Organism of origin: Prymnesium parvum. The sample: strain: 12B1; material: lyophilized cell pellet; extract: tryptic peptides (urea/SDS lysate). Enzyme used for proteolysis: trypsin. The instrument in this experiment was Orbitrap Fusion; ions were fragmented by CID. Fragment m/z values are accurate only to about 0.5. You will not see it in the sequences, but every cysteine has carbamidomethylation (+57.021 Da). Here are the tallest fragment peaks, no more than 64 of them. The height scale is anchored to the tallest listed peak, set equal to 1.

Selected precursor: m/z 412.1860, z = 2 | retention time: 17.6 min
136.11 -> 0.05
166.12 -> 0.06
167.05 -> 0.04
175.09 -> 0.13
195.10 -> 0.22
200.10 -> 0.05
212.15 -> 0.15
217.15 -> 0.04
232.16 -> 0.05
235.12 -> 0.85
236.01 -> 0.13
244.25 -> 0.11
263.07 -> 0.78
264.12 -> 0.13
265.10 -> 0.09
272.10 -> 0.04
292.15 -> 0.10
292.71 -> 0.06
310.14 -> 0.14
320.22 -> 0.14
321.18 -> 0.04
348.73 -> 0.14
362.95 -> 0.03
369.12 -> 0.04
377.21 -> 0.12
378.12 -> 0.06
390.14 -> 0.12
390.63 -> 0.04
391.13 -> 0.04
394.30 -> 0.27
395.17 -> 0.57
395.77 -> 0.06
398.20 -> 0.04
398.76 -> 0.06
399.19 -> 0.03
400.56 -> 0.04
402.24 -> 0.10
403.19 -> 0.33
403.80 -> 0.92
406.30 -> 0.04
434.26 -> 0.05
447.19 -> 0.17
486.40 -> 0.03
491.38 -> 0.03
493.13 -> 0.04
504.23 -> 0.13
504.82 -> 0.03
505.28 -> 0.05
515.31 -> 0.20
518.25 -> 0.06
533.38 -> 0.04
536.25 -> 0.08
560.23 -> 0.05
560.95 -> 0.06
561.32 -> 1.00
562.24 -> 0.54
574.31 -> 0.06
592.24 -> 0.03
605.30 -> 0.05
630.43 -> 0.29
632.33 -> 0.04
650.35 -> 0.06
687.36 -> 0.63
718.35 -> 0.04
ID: DFGGGGTGR
Conf.: 99%
Formula: C33H50N12O13
Calculated monoisotopic mass: 822.3620 Da
Mass error: -5.6 ppm
Explained intensity: 39%
Cleavages seen: 6 of 8
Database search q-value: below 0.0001
From protein: RNA helicase (AB1Y20_015818, A0AB34JYU7)
Residues: 198-206
Protein's organism: Prymnesium parvum
Precursor neutral mass: 822.357 Da
Residues whose order the peaks leave open: D1-F2, G6-T7
Identified fragments: y1 (175.09), y2 (232.16), a2 (235.12), b2 (263.07), a3 (292.15), b3 (320.22), b4 (377.21), y4 (390.14), precursor-H2O^2 (403.19), b5 (434.26), y5 (447.19), y6 (504.23), y7 (561.32), b7 (592.24)